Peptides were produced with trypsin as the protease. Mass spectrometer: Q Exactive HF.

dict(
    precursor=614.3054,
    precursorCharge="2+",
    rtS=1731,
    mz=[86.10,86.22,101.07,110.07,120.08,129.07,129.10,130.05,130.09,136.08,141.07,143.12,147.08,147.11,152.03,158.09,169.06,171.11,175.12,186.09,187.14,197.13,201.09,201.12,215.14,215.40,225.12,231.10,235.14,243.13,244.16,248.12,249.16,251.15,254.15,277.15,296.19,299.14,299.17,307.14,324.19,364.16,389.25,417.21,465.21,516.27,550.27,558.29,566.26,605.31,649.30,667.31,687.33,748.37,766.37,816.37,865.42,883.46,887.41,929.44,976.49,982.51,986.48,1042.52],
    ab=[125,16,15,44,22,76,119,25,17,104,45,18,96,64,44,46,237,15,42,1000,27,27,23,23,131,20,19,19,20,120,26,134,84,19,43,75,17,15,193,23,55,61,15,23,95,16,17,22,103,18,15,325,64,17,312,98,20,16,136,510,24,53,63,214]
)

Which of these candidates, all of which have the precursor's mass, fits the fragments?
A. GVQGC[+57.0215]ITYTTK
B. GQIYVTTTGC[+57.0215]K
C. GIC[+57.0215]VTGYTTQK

Which one? B, GQIYVTTTGC[+57.0215]K.

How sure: 0.99
Annotation: 86.10 is imm. L/I, 101.07 is imm. Q, 129.10 is y1-H2O, 130.09 is y1-NH3, 136.08 is imm. Y, 147.11 is y1, 158.09 is a2, 169.06 is b2-NH3, 186.09 is b2, 201.12 is VT internal, 249.16 is IY-CO internal, 277.15 is IY internal, 299.17 is b3, 307.14 is y2, 364.16 is y3, 465.21 is y4, 566.26 is y5, 649.30 is y6-H2O, 667.31 is y6, 748.37 is y7-H2O, 766.37 is y7, 929.44 is y8, 1042.52 is y9
Further peaks fit a co-eluting peptide: ELVAEEAENPK, charge 2, m/z 614.81; its peaks: 243.13 is b2, 244.16 is y2, 558.29 is y5, 687.33 is y6, 816.37 is y7, 887.41 is y8, 986.48 is y9